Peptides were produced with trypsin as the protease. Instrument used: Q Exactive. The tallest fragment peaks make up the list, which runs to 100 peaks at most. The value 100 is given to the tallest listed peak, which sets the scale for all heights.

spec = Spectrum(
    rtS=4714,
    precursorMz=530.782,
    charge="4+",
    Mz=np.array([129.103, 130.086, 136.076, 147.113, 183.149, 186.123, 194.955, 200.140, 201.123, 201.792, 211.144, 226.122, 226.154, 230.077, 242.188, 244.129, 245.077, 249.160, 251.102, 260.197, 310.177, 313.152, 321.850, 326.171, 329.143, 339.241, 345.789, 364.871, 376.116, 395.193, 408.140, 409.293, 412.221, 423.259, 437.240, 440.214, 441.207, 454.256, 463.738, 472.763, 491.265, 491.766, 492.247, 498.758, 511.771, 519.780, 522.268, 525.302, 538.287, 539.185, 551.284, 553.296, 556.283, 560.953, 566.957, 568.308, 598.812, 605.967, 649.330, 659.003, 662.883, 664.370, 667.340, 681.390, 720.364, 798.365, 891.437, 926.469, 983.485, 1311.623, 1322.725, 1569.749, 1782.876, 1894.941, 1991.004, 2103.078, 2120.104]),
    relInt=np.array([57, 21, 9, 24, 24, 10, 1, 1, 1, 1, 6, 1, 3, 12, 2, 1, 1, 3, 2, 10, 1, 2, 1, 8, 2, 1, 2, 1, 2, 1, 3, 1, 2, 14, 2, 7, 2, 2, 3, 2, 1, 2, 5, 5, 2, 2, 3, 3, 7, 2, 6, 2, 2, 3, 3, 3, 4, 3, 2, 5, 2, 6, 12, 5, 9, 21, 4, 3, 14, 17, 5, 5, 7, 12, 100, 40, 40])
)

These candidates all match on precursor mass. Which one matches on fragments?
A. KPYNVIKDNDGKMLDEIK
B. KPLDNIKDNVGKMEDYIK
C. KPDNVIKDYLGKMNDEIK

B, that is, KPLDNIKDNVGKMEDYIK.

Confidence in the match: 99%
Fragment matches: 129.103 -> y1-H2O | 130.086 -> y1-NH3 | 136.076 -> Imm-Y | 147.113 -> y1 | 226.154 -> b2 | 242.188 -> y2-H2O | 260.197 -> y2 | 326.171 -> internal-PLD | 329.143 -> internal-DNV | 339.241 -> b3 | 376.116 -> internal-MED | 408.140 -> internal-EDY | 423.259 -> y3 | 437.240 -> b4-NH3 | 440.214 -> internal-PLDN | 463.738 -> y7²⁺ | 492.247 -> y8²⁺ | 498.758 -> y17⁴⁺ | 519.780 -> b9²⁺ | 538.287 -> y4 | 551.284 -> b5-NH3 | 553.296 -> internal-PLDNI | 556.283 -> y14³⁺ | 568.308 -> b5 | 598.812 -> y10²⁺ | 664.370 -> b6-NH3 | 667.340 -> y5 | 681.390 -> b6 | 720.364 -> y12²⁺ | 798.365 -> y6 | 891.437 -> y15²⁺ | 926.469 -> y7 | 983.485 -> y8 | 1311.623 -> y11 | 1322.725 -> b12 | 1894.941 -> y16 | 2120.104 -> p